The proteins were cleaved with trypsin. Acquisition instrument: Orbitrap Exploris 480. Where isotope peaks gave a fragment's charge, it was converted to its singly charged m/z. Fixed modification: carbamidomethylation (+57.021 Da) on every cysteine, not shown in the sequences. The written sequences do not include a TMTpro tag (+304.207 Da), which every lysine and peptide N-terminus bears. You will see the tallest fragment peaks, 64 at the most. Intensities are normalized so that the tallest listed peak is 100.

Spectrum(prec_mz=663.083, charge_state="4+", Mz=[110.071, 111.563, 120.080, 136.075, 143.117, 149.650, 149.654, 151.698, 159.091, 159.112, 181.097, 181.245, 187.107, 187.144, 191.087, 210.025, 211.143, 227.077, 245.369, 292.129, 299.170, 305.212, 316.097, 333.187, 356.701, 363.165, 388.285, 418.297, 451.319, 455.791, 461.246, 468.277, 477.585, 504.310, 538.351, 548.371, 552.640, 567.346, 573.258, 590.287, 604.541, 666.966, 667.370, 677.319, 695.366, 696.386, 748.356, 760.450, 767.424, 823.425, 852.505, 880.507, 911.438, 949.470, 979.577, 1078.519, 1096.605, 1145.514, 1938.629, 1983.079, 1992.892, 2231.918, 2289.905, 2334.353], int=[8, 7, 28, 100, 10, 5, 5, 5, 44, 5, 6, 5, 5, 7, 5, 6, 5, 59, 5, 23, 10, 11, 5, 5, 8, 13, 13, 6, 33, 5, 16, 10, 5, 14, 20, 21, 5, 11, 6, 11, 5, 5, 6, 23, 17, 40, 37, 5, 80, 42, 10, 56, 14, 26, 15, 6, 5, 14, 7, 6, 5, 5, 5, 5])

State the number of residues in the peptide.
Its length is 21 residues.

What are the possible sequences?
  YVEALVYQAVAENM[+15.9949]ASEQSAR: confident, 99%

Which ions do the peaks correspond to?
  136.075 imm. Y
  292.129 int(YQ)
  299.170 int(QAV)
  305.212 intact tag
  333.187 y3+
  363.165 int(YQA)
  461.246 y4+
  468.277 b1+
  567.346 b2+
  573.258 y5-NH3+
  590.287 y5+
  677.319 y6+
  696.386 b3+
  748.356 y7+
  767.424 b4+
  880.507 b5+
  979.577 b6+
  1145.514 y11-CH4SO+

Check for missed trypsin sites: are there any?
No.